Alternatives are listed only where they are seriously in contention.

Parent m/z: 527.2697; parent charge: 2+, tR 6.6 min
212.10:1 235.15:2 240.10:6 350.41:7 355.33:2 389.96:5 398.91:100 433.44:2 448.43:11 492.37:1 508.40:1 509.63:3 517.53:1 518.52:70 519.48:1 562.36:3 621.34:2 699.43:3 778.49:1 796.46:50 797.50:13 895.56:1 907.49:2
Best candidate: GTVPHEQSAK
Match confidence: near certain, 99%
Modifications: none | Precursor mass error: -0.2 ppm | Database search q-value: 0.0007 | Neutral mass: 1052.525 Da | Order taken from the database: G1-T2, Q7-A9
Fragment annotation: b3-H2O 240.10, y6++ 350.41, b4 355.33, y7-H2O++ 389.96, y7++ 398.91, y4 433.44, y8++ 448.43, b5 492.37, p-H2O++ 518.52, y5 562.36, b6 621.34, y6 699.43, y7-H2O 778.49, y7 796.46, y7 iso1 797.50, b9 907.49

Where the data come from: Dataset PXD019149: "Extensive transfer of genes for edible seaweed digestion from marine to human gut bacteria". The material is from Bacteroides thetaiotaomicron. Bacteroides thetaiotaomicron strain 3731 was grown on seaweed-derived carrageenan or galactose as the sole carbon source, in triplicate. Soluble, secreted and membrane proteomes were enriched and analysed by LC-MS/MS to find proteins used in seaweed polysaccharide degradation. Recorded for this sample: strain: 3731. Protease used: trypsin. Fragmentation: CID; instrument: LTQ Orbitrap Classic. Fragments were measured at unit resolution, so match them within 0.5 m/z.